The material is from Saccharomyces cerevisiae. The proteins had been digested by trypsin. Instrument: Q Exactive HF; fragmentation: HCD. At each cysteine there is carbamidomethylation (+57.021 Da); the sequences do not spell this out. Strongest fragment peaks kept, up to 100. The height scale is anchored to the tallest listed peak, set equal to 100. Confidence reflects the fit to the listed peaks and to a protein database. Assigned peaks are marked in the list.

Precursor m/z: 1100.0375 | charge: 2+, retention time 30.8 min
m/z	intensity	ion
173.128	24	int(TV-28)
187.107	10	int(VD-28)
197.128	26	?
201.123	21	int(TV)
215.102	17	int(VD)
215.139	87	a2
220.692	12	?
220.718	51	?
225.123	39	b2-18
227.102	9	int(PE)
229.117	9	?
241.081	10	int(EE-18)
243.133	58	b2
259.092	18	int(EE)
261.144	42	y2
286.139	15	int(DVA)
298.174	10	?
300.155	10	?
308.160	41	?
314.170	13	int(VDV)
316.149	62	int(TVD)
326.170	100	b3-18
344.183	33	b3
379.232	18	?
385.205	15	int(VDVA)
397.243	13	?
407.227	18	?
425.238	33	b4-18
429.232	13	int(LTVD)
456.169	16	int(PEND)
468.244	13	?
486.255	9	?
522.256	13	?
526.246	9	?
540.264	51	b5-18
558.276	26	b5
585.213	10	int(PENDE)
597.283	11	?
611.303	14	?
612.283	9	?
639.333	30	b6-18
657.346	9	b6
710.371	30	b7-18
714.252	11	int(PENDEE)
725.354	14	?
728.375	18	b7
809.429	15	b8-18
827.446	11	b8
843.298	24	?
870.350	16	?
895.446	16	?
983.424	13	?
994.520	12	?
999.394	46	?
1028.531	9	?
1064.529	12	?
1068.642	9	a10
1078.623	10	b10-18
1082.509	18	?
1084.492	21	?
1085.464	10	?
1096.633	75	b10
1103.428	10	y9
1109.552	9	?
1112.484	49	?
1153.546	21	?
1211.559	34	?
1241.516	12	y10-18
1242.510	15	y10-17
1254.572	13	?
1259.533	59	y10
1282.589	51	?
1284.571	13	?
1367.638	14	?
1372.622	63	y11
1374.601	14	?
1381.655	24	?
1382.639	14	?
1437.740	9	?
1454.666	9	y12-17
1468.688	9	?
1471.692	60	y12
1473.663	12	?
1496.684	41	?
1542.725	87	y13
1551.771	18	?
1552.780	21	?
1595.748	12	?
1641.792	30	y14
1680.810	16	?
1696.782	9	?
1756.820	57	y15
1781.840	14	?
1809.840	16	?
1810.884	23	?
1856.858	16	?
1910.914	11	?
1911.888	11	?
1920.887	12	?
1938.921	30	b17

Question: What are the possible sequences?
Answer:
* ELTVDVAVIRPENDEEEIE	very strong

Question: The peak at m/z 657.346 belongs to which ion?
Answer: m/z 657.346, ion b6, the first 6 residues (ELTVDV), charge 1+.